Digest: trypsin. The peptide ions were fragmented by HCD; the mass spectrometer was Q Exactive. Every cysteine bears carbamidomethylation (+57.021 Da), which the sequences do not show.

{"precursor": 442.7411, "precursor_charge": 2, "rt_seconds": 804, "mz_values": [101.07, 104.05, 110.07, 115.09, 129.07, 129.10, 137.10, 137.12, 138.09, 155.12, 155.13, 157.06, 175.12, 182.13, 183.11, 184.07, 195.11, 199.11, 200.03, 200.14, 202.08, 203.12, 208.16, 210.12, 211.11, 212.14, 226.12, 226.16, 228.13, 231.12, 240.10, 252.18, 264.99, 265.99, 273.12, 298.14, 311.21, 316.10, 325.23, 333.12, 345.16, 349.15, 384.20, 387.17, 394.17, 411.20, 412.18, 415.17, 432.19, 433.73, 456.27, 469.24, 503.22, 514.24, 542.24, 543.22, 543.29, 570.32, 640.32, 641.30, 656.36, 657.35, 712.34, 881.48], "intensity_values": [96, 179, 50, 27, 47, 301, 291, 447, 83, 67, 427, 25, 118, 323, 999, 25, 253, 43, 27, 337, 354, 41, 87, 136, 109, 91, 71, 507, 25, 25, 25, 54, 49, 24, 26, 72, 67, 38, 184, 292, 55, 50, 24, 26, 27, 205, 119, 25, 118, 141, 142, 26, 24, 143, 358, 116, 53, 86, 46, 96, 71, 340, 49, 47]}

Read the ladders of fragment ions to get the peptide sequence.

Precursor m/z 442.7411 at 2+ works out to 883.468 Da neutral mass.

y ions in order from the C-terminus, measured from water plus a proton (19.018):
y1 155.13: +136.11 = K(+8.01)
y2 226.16: +71.03 = A
y3 325.23: +99.07 = V
y4 456.27: +131.04 = M
y5 570.32: +114.05 = N
y6 657.35: +87.03 = S
Subtract the last y ion from the whole peptide (MH+): 227.12 = a gap, perhaps A + R, or L/I + N, or Q + V

Combined: [227.12 Da]SNMVAK[+8.0142]. These steps give only the mass of each gap.

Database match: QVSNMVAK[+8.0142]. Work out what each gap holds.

227.12: QV, 227.127 by calculation
Calculated mass 883.468 Da; observed 883.468 Da.

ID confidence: secure
Fragment matches: a(1) 101.07, imm M 104.05, y(1)-H2O 137.12, y(1) 155.13, internal SN-H2O 184.07, a(2) 200.14, internal SN 202.08, internal MV-CO 203.12, y(2)-H2O 208.16, b(2)-H2O 210.12, b(2)-NH3 211.11, y(2) 226.16, b(2) 228.13, internal MV 231.12, b(3)-NH3 298.14, y(3) 325.23, internal SNM 333.12, internal NMV 345.16, b(4)-H2O 411.20, b(4)-NH3 412.18, internal VSNM 432.19, p-H2O²⁺ 433.73, y(4) 456.27, b(5)-H2O 542.24, b(5)-NH3 543.22, y(5) 570.32, y(6)-NH3 640.32, b(6)-H2O 641.30, y(6) 657.35, b(7)-H2O 712.34